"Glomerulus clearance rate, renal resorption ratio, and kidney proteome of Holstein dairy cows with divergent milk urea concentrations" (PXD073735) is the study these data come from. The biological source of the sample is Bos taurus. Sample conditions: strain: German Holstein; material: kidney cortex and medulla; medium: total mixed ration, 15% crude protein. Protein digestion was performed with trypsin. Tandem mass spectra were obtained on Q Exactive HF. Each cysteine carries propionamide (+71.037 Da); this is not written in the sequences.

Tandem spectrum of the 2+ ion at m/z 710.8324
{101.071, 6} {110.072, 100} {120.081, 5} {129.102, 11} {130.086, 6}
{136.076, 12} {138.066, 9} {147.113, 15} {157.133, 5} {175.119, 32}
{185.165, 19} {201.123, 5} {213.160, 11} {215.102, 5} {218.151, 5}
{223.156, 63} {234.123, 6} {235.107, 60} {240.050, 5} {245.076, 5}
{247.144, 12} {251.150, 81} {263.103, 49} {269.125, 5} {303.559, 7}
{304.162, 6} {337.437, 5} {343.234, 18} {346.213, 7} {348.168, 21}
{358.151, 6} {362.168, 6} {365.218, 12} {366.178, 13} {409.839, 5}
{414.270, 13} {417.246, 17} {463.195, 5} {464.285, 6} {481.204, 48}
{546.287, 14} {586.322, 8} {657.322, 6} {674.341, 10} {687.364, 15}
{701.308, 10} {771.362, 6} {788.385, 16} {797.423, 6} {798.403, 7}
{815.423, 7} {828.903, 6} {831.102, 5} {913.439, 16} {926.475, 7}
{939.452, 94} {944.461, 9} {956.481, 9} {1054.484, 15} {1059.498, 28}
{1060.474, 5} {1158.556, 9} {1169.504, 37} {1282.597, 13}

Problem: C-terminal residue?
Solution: Lysine (K)

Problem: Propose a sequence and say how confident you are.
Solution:
1. DFVDEQTGDAPVK, high, 99%

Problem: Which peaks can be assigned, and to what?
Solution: 101.071 is imm. Q, 120.081 is imm. F, 129.102 is y1-H2O, 130.086 is y1-NH3, 147.113 is y1, 235.107 is a2, 263.103 is b2, 343.234 is y3, 362.168 is b3, 414.270 is y4, 586.322 is y6, 687.364 is y7, 797.423 is y8-H2O, 798.403 is y8-NH3, 815.423 is y8, 926.475 is y9-H2O, 944.461 is y9, 1059.498 is y10, 1158.556 is y11

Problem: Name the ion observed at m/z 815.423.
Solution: What appears at m/z 815.423 is y8, namely the last 8 residues (QTGDAPVK), charge 1+.

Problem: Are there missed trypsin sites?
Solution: None present.

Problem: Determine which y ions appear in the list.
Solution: y1, y3, y4, y6, y7, y8, y9, y10 and y11.